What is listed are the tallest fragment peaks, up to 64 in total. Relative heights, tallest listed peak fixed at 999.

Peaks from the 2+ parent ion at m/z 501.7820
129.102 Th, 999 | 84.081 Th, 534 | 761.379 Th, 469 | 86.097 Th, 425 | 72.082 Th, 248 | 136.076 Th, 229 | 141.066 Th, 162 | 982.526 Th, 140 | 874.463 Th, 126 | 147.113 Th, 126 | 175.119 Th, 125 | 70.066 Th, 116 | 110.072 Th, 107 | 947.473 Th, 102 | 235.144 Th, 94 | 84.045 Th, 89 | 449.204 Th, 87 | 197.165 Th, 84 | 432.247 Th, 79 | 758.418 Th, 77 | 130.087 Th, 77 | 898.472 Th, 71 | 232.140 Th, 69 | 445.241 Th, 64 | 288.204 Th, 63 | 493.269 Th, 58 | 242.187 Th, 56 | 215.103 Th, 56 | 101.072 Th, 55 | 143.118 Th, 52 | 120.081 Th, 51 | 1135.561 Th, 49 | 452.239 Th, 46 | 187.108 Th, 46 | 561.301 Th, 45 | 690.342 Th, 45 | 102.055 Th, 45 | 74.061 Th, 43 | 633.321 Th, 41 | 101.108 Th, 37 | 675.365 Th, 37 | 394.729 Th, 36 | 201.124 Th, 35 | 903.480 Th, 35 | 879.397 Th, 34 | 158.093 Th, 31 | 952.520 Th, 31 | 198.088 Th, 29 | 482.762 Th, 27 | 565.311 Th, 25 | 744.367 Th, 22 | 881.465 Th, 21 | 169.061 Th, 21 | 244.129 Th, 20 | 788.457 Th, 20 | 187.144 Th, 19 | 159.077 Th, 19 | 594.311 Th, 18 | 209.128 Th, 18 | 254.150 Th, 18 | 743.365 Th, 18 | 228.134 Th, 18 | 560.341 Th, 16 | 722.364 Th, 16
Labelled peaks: 175.119 y1, 288.204 y2, 633.321 y5, 761.379 y6, 874.463 y7, 242.187 b2, 158.093 y1-NH3, 244.129 y4-NH3 2+, 743.365 y6-H2O, 101.108 a1, 493.269 precursor-NH3 2+, 84.045 imm E-H2O, 84.081 imm K-NH3, 86.097 imm L/I, 101.072 imm Q, 102.055 imm E
ID: KIQEESLR, probability 85%; alternatively LKAEGSEIR, probability 10%
Different peptides fit this precursor.
Elemental formula: C42H75N13O15
Theoretical neutral mass: 1001.5506 Da
Precursor mass error: -1.1 ppm
Cleavages seen: 5 of 7
Protein match: Eukaryotic translation initiation factor 3 subunit C (Eif3c, Q8R1B4)
Location: 780-787
Taxon: Mus musculus
Observed mass: 1001.549 Da

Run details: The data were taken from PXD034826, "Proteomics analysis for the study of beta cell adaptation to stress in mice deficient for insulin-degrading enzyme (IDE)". The sample analysed here came from Mus musculus. Sample conditions: strain: NOD; material: pancreatic islets. Protease: trypsin. The spectra were recorded on timsTOF. Charge deconvolution was applied to those fragments whose charge was readable.